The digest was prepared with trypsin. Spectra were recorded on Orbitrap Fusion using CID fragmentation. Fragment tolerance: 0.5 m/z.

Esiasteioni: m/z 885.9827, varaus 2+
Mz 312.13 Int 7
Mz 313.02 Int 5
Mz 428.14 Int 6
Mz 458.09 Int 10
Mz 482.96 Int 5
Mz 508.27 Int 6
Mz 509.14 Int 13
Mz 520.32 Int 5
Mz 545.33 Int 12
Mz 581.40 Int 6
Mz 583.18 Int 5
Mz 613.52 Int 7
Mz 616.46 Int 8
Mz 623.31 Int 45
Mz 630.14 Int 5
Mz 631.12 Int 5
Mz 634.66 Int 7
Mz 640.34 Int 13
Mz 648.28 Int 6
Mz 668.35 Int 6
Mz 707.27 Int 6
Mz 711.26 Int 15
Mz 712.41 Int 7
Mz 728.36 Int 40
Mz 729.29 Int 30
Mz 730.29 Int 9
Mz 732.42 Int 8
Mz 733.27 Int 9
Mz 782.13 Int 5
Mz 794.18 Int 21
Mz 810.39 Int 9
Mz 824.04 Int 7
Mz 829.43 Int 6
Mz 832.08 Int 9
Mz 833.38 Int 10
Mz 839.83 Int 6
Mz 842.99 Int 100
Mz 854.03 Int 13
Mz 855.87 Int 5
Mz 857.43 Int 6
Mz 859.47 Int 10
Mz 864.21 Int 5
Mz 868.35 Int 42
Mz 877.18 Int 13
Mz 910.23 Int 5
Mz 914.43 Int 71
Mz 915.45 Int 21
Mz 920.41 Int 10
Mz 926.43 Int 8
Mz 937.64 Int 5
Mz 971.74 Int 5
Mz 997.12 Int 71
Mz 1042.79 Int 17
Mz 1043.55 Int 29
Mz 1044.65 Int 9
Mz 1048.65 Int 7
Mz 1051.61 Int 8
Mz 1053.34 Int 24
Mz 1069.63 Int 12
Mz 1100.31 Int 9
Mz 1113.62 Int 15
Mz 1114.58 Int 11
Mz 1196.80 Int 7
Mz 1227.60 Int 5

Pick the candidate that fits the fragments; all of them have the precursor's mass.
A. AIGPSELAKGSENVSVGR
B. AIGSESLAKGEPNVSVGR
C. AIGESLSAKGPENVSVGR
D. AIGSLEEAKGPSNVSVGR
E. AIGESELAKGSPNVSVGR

The answer is B.

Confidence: firm
Explained peaks:
  728.36 y7
  914.43 y9 +GE
  1113.62 y11 +AK
  794.18 y16(2+)
  458.09 b5
  545.33 b6 +S
  1043.55 b11
  640.34 b7-H2O
  829.43 a9
  711.26 b8-H2O or y7-NH3
  877.18 precursor-H2O(2+)
  915.45 y9 13C
  1044.65 b11 13C
  1114.58 y11 13C